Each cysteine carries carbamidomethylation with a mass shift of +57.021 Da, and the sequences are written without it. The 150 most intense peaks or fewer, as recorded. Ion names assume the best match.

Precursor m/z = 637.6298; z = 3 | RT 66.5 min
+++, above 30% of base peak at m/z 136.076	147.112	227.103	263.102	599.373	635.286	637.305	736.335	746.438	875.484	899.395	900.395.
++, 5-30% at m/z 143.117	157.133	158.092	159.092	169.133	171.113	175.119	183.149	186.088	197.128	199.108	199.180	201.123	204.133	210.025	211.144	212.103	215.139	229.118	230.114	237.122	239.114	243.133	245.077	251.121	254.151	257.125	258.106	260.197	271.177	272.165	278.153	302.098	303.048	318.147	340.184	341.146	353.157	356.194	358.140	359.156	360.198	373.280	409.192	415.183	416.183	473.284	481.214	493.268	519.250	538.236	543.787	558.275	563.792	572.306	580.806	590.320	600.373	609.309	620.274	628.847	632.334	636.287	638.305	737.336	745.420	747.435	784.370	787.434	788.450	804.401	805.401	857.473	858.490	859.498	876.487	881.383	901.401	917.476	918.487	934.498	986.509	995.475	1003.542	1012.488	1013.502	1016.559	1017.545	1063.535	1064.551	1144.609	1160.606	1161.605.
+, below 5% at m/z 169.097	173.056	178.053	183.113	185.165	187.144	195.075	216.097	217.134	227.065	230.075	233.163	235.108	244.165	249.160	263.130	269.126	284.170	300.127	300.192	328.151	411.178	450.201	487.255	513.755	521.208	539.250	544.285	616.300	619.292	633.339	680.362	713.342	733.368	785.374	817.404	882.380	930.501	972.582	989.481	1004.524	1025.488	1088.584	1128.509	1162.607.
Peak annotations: 147.112 y1+, 278.153 y2+, 409.192 y3+, 635.286 y5+, 318.147 y5++, 736.335 y6+, 239.114 b2+, 353.157 b3+, 481.214 b4+, 538.236 b5+, 784.370 b7+, 899.395 b8+, 450.201 b8++, 1012.488 b9+, 521.208 b5-NH3+, 619.292 b6-H2O+, 620.274 b6-NH3+, 881.383 b8-H2O+, 300.127 internal NQG, 328.151 internal TPE, 358.140 internal PEM, 539.250 internal FDIY, 136.076 imm Y, 636.287 y5+ M+1, 737.336 y6+ M+1, 785.374 b7+ M+1, 882.380 b8-H2O+ M+1, 900.395 b8+ M+1, 901.401 b8+ M+2
Proposed peptides:
1. THNQGVFDIYTPEMMK (confidence 99%)
PTMs: none
Calculated mass: 1909.8703 Da
Cleavages seen: 12 of 15
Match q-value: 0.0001
Measured neutral mass: 1909.868 Da
Further peaks fit a co-eluting peptide: NAAVLAQALMDR, charge 2, m/z 636.84; its peaks: 175.119 y1+, 186.088 b2+, 257.125 b3+, 356.194 b4+, 733.368 y6+, 804.401 y7+, 1016.559 y9+

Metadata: Cleaved with trypsin. Mass spectrometer: Q Exactive HF.